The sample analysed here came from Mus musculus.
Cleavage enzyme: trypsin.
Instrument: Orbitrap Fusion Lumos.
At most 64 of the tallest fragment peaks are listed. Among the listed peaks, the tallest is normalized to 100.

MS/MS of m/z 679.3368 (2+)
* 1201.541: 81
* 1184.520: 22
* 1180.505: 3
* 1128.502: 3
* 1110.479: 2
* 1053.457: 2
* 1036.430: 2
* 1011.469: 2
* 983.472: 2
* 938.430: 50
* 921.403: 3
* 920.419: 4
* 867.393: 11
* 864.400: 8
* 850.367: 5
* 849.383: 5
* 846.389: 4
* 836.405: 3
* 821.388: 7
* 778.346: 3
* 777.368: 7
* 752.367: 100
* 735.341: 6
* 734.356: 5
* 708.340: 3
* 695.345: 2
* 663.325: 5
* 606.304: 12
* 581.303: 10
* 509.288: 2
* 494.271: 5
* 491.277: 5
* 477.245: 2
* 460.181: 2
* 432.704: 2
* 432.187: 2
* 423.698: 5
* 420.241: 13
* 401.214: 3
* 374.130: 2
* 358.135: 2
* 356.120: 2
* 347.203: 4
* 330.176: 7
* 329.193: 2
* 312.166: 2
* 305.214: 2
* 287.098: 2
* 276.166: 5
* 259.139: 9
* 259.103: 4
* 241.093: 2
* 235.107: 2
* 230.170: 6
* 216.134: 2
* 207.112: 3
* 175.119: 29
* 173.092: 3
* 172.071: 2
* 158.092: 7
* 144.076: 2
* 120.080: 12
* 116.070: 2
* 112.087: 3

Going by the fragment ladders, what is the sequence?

For precursor m/z 679.3368 and charge 2+: neutral mass 1356.659 Da.

Reading the y ions from the C-terminus, with water plus a proton (19.018) as the start:
y1 175.119: +156.101 = R
y2 276.166: +101.047 = T
y3 347.203: +71.037 = A
y4 494.271: +147.068 = F
y5 581.303: +87.032 = S
y6 695.345: +114.042 = N
y7 752.367: +57.022 = G
y8 867.393: +115.026 = tentatively D
y9 938.430: +71.037 = A
Spacing between the final y ion and MH+: 419.24 = D with the terminal +304.21

b series read N-terminus first; origin at a proton (1.007):
b1 420.241: +419.234 = D with the terminal +304.21
b2 491.277: +71.036 = A
b3 606.304: +115.027 = tentatively D
b4 663.325: +57.021 = G
b5 777.368: +114.043 = N
b6 864.400: +87.032 = S
b7 1011.469: +147.069 = F
Last b ion to MH+ minus water: 328.19 = an unresolved gap

Result: (+304.21)-DA<115.027>GNSFATR, incomplete where a mass is shown.

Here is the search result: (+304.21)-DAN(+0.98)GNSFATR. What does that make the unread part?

N(+0.98) accounts for the 115.027 gap (calc. 115.027).
Its calculated mass is 1356.659 Da, and the precursor gives 1356.659.

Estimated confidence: very strong, 99%
Assigned peaks: 112.087 Imm-R-NH3, 120.080 Imm-F, 144.076 internal-GN-CO, 158.092 y1-NH3, 172.071 internal-GN, 173.092 internal-AT, 175.119 y1, 207.112 internal-SF-CO, 235.107 internal-SF, 241.093 internal-GNS-H2O, 259.103 internal-GNS, 259.139 y2-NH3, 276.166 y2, 287.098 internal-N(+0.98)GN, 305.214 cleaved tag, 329.193 y3-H2O, 330.176 y3-NH3, 347.203 y3, 358.135 internal-AN(+0.98)GN, 374.130 internal-N(+0.98)GNS, 420.241 b1, 477.245 y4-NH3, 491.277 b2, 494.271 y4, 581.303 y5, 606.304 b3, 663.325 b4, 695.345 y6, 734.356 y7-H2O, 735.341 y7-NH3, 752.367 y7, 777.368 b5, 836.405 a6, 846.389 b6-H2O, 849.383 y8-H2O, 850.367 y8-NH3, 864.400 b6, 867.393 y8, 920.419 y9-H2O, 921.403 y9-NH3, 938.430 y9, 983.472 a7, 1011.469 b7